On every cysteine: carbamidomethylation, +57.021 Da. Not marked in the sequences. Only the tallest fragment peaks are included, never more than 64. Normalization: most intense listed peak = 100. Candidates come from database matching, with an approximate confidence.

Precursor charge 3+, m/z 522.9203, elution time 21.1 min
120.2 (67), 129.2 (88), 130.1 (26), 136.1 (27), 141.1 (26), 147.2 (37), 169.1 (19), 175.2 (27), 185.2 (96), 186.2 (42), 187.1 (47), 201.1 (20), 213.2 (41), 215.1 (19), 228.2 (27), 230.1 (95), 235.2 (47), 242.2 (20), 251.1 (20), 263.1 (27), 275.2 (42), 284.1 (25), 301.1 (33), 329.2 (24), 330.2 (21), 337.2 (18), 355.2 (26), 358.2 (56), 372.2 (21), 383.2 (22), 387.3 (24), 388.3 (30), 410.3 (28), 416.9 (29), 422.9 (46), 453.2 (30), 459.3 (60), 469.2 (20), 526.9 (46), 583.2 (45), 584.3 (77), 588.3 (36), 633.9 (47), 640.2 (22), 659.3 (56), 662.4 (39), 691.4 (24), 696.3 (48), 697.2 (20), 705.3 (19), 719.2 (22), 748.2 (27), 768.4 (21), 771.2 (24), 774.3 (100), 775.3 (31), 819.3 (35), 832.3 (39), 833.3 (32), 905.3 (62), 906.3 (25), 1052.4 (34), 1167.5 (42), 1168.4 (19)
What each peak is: 147.2 y1 +K, 275.2 y2 +K, 388.3 y3 +L, 459.3 y4 +A, 230.1 y4^2+, 588.3 y5 +E, 659.3 y6 +A, 774.3 y7 +D, 905.3 y8 +M, 453.2 y8^2+, 1052.4 y9 +F, 526.9 y9^2+, 1167.5 y10 +D, 584.3 y10^2+, 633.9 y11^2+ +V, 422.9 y11^3+, 691.4 y12^2+ +N[Deamidated], 748.2 y13^2+ +N, 301.1 b3 +ANN[Deamidated], 662.4 b6 +VDF, 169.1 b2-NH3, 284.1 b3-NH3, 383.2 b4-NH3, 372.2 a4, 120.2 imm F, 775.3 y7 isotope, 906.3 y8 isotope, 1168.4 y10 isotope
Sequence: ANN[Deamidated]VDFMDAEALKK, probable, 85%; else AN[Deamidated]NVDFMDAEALKK, outside chance, 10%
These differ only in where the modification sits.
Mass error: -0.3 ppm; Observed mass: 1565.739 Da; Residues whose order the peaks leave open: none

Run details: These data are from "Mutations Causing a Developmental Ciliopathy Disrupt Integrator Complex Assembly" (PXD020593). The study covers Drosophila melanogaster and Homo sapiens. Cleavage enzyme: trypsin. Spectrometer: Orbitrap Fusion. Fragment m/z values are accurate only to about 0.5.